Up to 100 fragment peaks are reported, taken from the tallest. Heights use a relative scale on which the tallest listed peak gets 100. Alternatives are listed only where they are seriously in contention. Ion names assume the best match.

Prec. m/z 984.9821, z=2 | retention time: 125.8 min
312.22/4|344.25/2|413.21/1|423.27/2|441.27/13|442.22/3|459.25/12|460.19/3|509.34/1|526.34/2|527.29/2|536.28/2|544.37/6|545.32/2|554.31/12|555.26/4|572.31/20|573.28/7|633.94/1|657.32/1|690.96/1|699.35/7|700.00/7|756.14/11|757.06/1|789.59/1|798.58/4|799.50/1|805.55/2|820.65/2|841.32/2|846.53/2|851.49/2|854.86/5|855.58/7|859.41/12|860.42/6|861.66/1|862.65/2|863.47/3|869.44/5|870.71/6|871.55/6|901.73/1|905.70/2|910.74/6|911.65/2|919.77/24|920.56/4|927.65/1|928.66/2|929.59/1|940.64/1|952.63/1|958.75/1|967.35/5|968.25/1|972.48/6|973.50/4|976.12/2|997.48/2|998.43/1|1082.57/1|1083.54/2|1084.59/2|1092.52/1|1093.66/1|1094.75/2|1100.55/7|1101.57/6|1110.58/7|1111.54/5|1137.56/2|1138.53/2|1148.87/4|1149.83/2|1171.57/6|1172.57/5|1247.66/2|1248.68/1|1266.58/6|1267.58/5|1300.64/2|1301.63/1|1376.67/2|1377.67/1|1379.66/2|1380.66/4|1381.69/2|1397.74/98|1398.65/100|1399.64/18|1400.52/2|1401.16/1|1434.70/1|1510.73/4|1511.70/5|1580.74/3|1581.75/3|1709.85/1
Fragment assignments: 536.28 y4, 859.41 y7 +HEG, 972.48 y8 +I, 1100.55 y9 +Q, 1171.57 y10 +A, 1300.64 y11 +E, 1397.74 y12 +P, 699.35 y12++, 1510.73 y13 +I, 756.14 y13++, 820.65 y14++ +E, 459.25 b4, 572.31 b5 +I, 869.44 b8 +PEA, 1110.58 b10 +QI, 1247.66 b11 +H, 1580.74 b14 +EGF, 919.77 b16++ +QE, 1083.54 y9-NH3, 1379.66 y12-H2O, 1380.66 y12-NH3, 312.22 b3-H2O, 441.27 b4-H2O, 554.31 b5-H2O, 544.37 a5, 460.19 b4 isotope, 573.28 b5 isotope, 860.42 y7 isotope, 973.50 y8 isotope, 1084.59 y9-NH3 isotope, 1101.57 y9 isotope, 1111.54 b10 isotope, 1172.57 y10 isotope, 1248.68 b11 isotope, 1301.63 y11 isotope, 1381.69 y12-NH3 isotope, 1398.65 y12 isotope, 1581.75 b14 isotope
Possible sequences:
#1 N[Deamidated]LTEIPEAQIHEGFQEL [95%]
PTMs: deamidation on N1
Molecular formula: C87H133N21O31
Precursor error: +1.0 ppm
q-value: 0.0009
From protein: Alpha-1-antitrypsin (SERPINA1, P01009)
Location: 107-123
Order not shown by the fragments: N1-T3, E12-G13, Q15-E16

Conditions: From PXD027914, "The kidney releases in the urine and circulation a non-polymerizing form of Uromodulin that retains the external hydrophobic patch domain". The sample originates from Homo sapiens. Experimental condition: method: Orbitrap Fusion Lumos, chymotrypsin digest, CID. Proteolytic enzyme: chymotrypsin. Method used for fragmentation: CID. The fragment scans are low resolution (about ±0.5 m/z).